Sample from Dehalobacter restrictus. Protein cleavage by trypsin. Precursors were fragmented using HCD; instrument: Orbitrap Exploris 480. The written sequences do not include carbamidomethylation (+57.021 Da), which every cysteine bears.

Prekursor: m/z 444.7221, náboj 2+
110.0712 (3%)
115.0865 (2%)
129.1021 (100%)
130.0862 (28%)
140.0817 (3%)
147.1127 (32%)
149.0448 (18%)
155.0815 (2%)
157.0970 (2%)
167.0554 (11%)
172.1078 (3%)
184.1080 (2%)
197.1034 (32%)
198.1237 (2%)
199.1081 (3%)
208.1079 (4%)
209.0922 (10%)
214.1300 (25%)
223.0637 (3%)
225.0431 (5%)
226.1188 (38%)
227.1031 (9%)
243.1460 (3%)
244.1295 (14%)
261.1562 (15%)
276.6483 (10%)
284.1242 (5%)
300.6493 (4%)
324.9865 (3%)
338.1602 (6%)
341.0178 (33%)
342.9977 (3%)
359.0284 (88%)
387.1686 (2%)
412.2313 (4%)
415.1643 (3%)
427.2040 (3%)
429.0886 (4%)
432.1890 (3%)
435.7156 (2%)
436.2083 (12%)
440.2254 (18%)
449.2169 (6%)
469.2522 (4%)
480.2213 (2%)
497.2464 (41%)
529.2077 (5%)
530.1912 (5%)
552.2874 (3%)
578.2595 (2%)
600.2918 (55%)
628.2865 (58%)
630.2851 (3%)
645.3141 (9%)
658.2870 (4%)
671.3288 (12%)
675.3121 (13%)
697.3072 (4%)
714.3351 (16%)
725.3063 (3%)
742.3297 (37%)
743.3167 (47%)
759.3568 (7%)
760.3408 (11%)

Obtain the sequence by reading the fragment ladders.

From precursor m/z 444.7221 and charge 2+, the neutral mass comes to 887.430 Da.

y-ion series, C-terminus onward, starting at 19.018 (water plus a proton):
y1 147.1127: +128.0949 = K
y2 261.1562: +114.0435 = N
y4 449.2169: +188.0607 = a gap that may be G + M, or S + T (this step gives no order)
y5 578.2595: +129.0426 = E
y6 675.3121: +97.0526 = P
Difference between MH+ and the last y ion: 213.12 = a gap that may be G + R, or N + V (this step gives no order)

b series, N-terminal end first, starting from the mass of a proton (1.007):
b2 214.1300: +213.1227 = a gap that may be G + R, or N + V (this step gives no order)
b4 440.2254: +226.0954 = a gap that may be E + P (this step gives no order)
b5 497.2464: +57.0210 = G
b6 628.2865: +131.0401 = M
b7 742.3297: +114.0432 = N
Step from the final b ion to the whole peptide (MH+ - H2O): 128.10 = K

So far the sequence reads [gap 213.1227]PEGMNK, with masses in place of the unread parts.

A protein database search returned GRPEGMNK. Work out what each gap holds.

GR weighs 213.123, for the gap of 213.1227.
Calculated mass 887.428 Da; observed 887.430 Da.

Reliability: 99%
Ions assigned:
129.1021,y1-H2O
130.0862,y1-NH3
147.1127,y1
197.1034,b2-NH3
214.1300,b2
243.1460,y2-H2O
244.1295,y2-NH3
261.1562,y2
284.1242,int. PEG
338.1602,y6(2+)
412.2313,a4
415.1643,int. PEGM
432.1890,y4-NH3
435.7156,precursor-H2O(2+)
436.2083,precursor-NH3(2+)
440.2254,b4
449.2169,y4
469.2522,a5
480.2213,b5-NH3
497.2464,b5
529.2077,int. PEGMN
578.2595,y5
600.2918,a6
628.2865,b6
658.2870,y6-NH3
675.3121,y6
714.3351,a7
725.3063,b7-NH3
742.3297,b7